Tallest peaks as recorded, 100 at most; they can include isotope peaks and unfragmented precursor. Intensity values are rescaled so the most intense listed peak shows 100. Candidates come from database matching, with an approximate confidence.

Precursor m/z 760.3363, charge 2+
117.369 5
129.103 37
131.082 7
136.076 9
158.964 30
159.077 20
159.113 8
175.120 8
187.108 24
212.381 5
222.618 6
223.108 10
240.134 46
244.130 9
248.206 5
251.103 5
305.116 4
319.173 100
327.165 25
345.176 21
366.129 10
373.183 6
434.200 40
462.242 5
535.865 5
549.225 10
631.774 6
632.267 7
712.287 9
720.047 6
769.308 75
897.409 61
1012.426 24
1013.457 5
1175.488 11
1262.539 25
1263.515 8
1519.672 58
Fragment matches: 131.082 a2, 136.076 imm(Y), 159.077 b2, 159.113 internal-SV-CO, 175.120 y1, 187.108 internal-SV, 223.108 internal-SY-CO, 240.134 b3-H2O, 244.130 internal-DK, 251.103 internal-SY, 319.173 y3, 327.165 b4-H2O, 345.176 b4, 366.129 internal-SYD, 434.200 y4, 549.225 y5, 631.774 y11 2+, 712.287 y6, 769.308 y7, 897.409 y8, 1012.426 y9, 1175.488 y10, 1262.539 y11, 1519.672 precursor
Possible sequences:
1. ASVSYDKGYDDGSR (99%)
Calculated monoisotopic mass: 1518.6587 Da | Explained intensity: 82% | Bond coverage: 11 of 13 | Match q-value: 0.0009 | Protein's organism: Verticillium dahliae | Observed mass: 1518.658 Da | Cleavage: one end was not made by the enzyme

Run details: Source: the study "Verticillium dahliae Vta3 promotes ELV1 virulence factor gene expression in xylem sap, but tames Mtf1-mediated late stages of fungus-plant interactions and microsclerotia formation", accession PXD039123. Taxon: Verticillium dahliae JR2. Conditions of this sample: strain: JR2; material: mycelium; medium: potato dextrose medium; time: 5 days growth; extract: GFP-Trap pull-down eluate. Enzymatic digestion was performed using trypsin. Which instrument? Q Exactive HF. Where isotope peaks gave a fragment's charge, it was converted to its singly charged m/z.